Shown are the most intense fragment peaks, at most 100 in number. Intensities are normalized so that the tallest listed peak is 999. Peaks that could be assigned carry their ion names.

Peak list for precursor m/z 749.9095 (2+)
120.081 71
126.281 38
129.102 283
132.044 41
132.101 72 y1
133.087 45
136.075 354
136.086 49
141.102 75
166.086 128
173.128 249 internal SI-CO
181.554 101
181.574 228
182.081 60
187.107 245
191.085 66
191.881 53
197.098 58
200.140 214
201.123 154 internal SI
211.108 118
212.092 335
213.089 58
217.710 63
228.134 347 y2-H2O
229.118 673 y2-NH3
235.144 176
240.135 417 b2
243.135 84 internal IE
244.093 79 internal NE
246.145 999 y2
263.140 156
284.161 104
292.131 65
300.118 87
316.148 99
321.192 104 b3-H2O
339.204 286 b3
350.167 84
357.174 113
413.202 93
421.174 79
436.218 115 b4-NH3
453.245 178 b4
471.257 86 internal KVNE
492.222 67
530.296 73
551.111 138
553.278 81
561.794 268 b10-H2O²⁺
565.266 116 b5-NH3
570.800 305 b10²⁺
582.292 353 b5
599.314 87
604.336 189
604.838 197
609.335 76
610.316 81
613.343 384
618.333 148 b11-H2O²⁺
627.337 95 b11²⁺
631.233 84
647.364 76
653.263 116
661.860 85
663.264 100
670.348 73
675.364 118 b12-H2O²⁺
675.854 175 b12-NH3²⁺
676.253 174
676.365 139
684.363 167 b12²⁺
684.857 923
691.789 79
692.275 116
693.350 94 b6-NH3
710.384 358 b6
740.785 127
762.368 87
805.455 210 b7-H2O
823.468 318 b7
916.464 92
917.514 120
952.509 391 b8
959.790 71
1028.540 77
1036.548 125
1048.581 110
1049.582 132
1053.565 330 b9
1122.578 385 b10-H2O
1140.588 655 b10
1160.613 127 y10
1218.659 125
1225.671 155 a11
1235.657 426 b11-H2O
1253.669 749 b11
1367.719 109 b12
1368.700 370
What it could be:
- [Gln->pyro-Glu]-QKVNEKIETSINL - firm
Modifications: cyclisation to pyroglutamate on the N-terminus; Calculated monoisotopic mass: 1497.8039 Da; Precursor mass error: +0.4 ppm; Explained intensity: 54%; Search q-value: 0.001; Protein match: Non-selective voltage-gated ion channel VDAC3 (VDAC3, Q9Y277); Protein positions: 196-208; Order not shown by the fragments: Q1-K2

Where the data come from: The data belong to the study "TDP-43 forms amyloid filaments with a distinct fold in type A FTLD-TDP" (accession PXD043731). Species of origin: Homo sapiens. Protein cleavage by chymotrypsin. Measured on Orbitrap Eclipse (HCD).